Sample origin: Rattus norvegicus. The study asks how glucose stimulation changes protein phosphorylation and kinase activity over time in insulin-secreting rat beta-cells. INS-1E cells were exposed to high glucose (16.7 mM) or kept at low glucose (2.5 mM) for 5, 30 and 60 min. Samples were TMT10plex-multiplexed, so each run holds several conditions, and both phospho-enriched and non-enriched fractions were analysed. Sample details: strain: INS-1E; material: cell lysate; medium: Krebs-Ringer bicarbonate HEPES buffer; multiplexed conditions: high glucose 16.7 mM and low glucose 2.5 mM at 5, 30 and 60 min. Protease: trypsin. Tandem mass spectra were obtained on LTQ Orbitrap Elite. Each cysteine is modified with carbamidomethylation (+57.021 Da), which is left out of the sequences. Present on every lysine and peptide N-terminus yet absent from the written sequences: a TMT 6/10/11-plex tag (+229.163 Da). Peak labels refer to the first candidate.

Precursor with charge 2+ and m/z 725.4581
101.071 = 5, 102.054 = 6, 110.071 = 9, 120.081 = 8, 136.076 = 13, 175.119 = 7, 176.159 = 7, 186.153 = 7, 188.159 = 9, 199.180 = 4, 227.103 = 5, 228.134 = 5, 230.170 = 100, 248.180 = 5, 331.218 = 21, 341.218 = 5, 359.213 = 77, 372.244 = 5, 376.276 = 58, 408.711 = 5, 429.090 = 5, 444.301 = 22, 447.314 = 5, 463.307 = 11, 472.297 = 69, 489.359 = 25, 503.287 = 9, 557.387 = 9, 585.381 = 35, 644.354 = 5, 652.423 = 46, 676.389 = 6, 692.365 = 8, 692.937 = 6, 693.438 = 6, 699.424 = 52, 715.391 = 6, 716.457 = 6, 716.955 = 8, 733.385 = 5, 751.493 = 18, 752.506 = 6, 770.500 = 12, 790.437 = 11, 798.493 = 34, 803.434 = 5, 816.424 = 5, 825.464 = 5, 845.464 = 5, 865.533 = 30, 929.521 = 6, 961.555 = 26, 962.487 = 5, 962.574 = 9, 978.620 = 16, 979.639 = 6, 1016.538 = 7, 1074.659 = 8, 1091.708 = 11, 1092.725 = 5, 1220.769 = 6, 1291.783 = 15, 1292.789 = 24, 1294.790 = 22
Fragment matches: imm(E) (102.054) | imm(Y) (136.076) | int. IN (228.134) | cleaved tag (230.170) | a1 (331.218) | int. LIN (341.218) | b1 (359.213) | y1 (376.276) | a2 (444.301) | b2 (472.297) | y2 (489.359) | a3 (557.387) | b3 (585.381) | y3 (652.423) | b4 (699.424) | precursor-18^2 (716.457) | precursor-18^2 iso1 (716.955) | y4 (751.493) | a5 (770.500) | b5 (798.493) | y5 (865.533) | b6 (961.555) | y6 (978.620) | y7 (1091.708)
Ranking:
* ELINVYLK 99%
Mods: only the fixed ones; Calculated monoisotopic mass: 1448.9008 Da; Error: +0.6 ppm; Share of listed intensity explained: 70%; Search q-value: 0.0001; Species: Rattus norvegicus; Neutral mass: 1448.902 Da; Order not shown by the fragments: none